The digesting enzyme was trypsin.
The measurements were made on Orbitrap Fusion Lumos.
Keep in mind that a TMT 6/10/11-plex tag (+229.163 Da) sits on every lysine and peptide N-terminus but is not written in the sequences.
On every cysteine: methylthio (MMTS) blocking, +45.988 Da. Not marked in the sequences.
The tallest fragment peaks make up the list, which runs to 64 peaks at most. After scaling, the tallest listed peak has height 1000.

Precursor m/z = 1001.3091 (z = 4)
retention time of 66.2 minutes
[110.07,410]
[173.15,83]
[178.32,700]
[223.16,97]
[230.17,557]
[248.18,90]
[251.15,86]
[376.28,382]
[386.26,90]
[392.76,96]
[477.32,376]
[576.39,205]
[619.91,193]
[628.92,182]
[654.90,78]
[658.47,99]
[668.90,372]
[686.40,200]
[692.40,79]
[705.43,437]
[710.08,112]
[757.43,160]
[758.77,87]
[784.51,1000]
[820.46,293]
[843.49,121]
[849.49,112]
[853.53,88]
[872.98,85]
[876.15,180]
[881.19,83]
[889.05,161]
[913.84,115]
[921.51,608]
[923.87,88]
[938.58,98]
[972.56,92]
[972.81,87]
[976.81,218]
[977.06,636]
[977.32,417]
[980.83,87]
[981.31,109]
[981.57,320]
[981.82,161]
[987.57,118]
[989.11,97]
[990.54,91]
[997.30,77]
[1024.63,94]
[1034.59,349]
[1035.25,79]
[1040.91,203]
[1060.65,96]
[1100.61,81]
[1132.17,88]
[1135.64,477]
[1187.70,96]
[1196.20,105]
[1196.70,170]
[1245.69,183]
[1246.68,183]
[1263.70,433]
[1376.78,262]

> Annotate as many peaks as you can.
376.28 y1 +K | 477.32 y2 +T | 576.39 y3 +V | 705.43 y4 +E | 820.46 y5 +D | 921.51 y6 +T | 1034.59 y7 +L | 1135.64 y8 +T | 1263.70 y9 +Q | 1376.78 y10 +I | 757.43 y11++ +H | 1040.91 y26+++ | 658.47 b2 +AK | 668.90 b6++ | 987.57 b13++ | 692.40 b14+++ +T | 758.77 b17+++ +AAG | 876.15 b20+++ +SQH | 913.84 b21+++ +I | 1245.69 y9-H2O | 1246.68 y9-NH3 | 784.51 b4-H3PO4 | 392.76 b4-H3PO4++ | 619.91 b6-H3PO4++ | 853.53 b11-H3PO4++ | 889.05 b12-H3PO4++ | 938.58 b13-H3PO4++ | 989.11 b14-H3PO4++ | 1024.63 b15-H3PO4++ | 1132.17 b18-H3PO4++ | 1196.20 b19-H3PO4++ | 976.81 precursor-H3PO4++++ | 223.16 HI-CO internal | 251.15 HI internal | 110.07 immonium H | 230.17 tag ion | 977.06 precursor-H3PO4++++ M+1 | 977.32 precursor-H3PO4++++ M+2 | 1196.70 b19-H3PO4++ M+1

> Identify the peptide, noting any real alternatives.
AKGS[Phospho]PKPAAVEAVTAAGSQHIQTLTDEVTK
Estimated confidence: almost certain

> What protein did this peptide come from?
Methionine--tRNA ligase, cytoplasmic (Mars1, Q68FL6), residues 824 to 853.

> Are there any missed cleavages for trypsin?
Cleavage was missed after K2, for a total of 1.